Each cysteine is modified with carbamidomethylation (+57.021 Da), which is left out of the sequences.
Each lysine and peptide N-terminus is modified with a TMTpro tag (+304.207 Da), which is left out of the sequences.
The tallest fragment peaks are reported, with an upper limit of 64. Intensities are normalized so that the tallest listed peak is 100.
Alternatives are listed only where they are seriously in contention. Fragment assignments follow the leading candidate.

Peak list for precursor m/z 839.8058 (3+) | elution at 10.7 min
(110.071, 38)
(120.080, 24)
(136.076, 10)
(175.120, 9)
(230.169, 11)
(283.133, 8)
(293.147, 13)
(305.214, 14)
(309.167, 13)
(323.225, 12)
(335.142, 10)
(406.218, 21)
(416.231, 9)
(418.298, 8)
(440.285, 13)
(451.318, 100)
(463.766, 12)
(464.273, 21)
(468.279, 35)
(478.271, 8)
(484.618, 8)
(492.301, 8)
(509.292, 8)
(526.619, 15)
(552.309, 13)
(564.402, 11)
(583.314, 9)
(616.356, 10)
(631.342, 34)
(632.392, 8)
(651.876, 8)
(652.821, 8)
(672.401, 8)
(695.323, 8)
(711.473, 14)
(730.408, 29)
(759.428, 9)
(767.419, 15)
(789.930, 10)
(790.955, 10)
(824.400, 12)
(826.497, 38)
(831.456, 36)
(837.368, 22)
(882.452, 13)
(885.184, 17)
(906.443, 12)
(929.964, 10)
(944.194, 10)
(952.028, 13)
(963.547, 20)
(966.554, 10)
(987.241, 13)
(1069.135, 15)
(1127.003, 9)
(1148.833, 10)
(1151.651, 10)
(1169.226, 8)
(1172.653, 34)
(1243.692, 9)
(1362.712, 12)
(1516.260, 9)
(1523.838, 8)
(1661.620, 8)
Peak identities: 451.318: y(1), 826.497: y(4), 110.071: Imm-H, 831.456: b(4), 468.279: b(1), 1172.653: b(7), 631.342: b(2), 730.408: b(3), 120.080: Imm-F, 711.473: y(3), 305.214: tag ion, 552.309: y(6)-NH3++, 440.285: a(1), 564.402: y(2), 136.076: Imm-Y, 966.554: y(5)-NH3, 1243.692: b(8), 492.301: y(5)++
Proposed peptide: YYVTIIDAPGHR[Deamidated]DFIK, probability 90%
Modifications: citrullination on R12
Formula: C106[13C]14H183N23[15N]4O31
Calculated monoisotopic mass: 2516.3924 Da
Bond coverage: 11 of 15
Measured neutral mass: 2516.396 Da
Order not shown by the fragments: I5-D7, P9-H11

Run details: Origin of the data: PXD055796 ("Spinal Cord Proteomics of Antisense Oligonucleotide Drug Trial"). Origin (species): Homo sapiens. Conditions of this sample: run type: fraction series; material: spinal cord tissue; extract: high-pH reversed-phase peptide fraction; fraction: 06. Protein digestion was performed with trypsin. The mass spectrometer used was Orbitrap Astral, with HCD as the fragmentation method.